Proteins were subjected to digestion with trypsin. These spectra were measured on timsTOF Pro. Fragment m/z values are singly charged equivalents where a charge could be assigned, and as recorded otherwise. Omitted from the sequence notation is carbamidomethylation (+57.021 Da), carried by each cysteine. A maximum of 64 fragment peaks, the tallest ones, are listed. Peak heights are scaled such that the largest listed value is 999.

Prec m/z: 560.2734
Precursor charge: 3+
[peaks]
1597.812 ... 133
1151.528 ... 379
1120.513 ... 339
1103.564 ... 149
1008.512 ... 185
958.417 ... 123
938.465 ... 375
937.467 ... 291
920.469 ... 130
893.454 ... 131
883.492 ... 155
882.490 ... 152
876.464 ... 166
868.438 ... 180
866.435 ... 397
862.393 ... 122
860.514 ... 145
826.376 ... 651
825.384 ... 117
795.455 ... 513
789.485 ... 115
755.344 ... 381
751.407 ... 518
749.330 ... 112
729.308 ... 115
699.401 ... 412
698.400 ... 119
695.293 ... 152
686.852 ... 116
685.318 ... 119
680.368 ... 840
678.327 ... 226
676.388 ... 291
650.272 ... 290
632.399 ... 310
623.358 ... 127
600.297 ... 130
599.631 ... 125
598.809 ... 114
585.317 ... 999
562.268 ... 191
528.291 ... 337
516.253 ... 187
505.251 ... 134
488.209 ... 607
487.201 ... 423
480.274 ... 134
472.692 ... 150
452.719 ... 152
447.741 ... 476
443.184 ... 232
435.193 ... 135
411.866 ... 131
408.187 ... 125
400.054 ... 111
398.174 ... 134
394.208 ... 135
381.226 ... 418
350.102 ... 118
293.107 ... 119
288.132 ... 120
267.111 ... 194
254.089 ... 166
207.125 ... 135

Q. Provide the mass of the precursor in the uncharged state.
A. Subtract 1.00728 from the m/z and multiply the result by 3: 1677.798 Da.

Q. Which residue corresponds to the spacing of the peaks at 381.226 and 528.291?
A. The difference is 147.065, which corresponds to phenylalanine (F), residue mass 147.068.

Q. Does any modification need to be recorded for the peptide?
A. No, none.

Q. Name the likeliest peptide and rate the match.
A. HDPHYFSPIGFPHK
Conf.: 99%

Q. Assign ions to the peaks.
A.
381.226	y3
398.174	internal YFS
487.201	b4
528.291	y4
585.317	y5
650.272	b5
698.400	y6
795.455	y7
882.490	y8
883.492	y8 M+1
1151.528	b10

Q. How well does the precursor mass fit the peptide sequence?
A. Referenced to the computed m/z of 560.2757, the error is -4.1 ppm.

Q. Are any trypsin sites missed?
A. Missed cleavages: none.

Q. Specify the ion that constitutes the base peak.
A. m/z 585.317 is assigned as y5, that is, the last 5 residues (GFPHK), charge 1+.

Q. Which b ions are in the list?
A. b4, b5 and b10.